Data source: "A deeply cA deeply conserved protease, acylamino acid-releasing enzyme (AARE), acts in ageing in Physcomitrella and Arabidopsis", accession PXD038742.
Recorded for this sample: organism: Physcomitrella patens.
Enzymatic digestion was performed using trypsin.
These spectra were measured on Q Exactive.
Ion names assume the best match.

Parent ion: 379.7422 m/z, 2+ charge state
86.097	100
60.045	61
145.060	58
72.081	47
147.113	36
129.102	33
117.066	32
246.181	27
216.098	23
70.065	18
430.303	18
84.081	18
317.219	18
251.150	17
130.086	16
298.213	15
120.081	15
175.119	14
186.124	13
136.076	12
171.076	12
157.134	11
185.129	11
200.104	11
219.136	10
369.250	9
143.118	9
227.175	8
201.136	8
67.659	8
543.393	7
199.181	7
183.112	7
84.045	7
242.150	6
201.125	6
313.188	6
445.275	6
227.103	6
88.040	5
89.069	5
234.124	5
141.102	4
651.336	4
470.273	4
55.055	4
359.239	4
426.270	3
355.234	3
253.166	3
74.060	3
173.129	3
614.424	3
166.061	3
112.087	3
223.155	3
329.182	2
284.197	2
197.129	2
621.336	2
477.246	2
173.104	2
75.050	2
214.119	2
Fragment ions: y1 at 147.113; y2 at 246.181; y3 at 317.219; y4 at 430.303; y6 at 614.424; b2 at 145.060; b3 at 216.098; b4 at 329.182; y1-H2O at 129.102; y1-NH3 at 130.086; a1 at 60.045; a2 at 117.066; int AL-CO at 157.134; int AL at 185.129; int LL-CO at 199.181; int LL at 227.175; int GAL at 242.150; int LAV at 284.197; int ALL at 298.213; int GALL at 355.234; int ALLA at 369.250; imm(V) at 72.081; imm(K-NH3) at 84.081; imm(L/I) at 86.097
ID: SGALLAVK [99%]
Elemental formula: C34H63N9O10
Precursor mass error: +0.1 ppm
Backbone bonds with an ion: 6 of 7
Order not fixed by the main ion series: S1-G2